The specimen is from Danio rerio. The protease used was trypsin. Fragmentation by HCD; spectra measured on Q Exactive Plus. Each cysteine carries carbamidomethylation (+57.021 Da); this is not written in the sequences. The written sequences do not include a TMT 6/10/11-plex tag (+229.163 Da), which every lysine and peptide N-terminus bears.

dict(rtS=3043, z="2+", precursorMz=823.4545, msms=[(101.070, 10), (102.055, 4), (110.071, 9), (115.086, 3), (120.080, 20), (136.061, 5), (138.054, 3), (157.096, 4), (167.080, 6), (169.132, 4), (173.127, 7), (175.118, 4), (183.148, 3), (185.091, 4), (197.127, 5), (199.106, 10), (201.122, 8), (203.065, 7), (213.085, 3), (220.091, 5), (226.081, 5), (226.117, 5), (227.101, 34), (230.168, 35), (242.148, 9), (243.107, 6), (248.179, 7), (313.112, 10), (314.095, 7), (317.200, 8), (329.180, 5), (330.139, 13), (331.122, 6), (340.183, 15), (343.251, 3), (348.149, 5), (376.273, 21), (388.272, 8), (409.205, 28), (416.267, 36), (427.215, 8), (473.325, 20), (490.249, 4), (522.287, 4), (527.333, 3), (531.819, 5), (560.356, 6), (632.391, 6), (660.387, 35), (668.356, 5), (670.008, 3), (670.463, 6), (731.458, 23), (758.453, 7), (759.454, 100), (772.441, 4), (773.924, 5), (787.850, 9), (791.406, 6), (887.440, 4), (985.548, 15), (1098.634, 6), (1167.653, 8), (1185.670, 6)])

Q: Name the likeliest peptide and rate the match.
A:
#1 SVPFVPELSLQNS, probability 99%

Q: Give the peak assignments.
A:
mz,ion
101.070,immonium Q
102.055,immonium E
120.080,immonium F
169.132,int(VP-CO)
173.127,int(LS-CO)
197.127,int(VP)
199.106,int(PE-CO)
201.122,int(LS)
203.065,y2-NH3
220.091,y2
227.101,int(PE)
230.168,whole tag
242.148,int(LQ)
243.107,int(QN)
317.200,b1
329.180,int(SLQ)
330.139,y3-H2O
331.122,y3-NH3
340.183,int(PEL)
348.149,y3
388.272,a2
416.267,b2
427.215,int(PELS)
632.391,a4
660.387,b4
668.356,int(PELSLQ)
731.458,a5
759.454,b5
887.440,y8
985.548,b7
1098.634,b8
1167.653,b9-H2O
1185.670,b9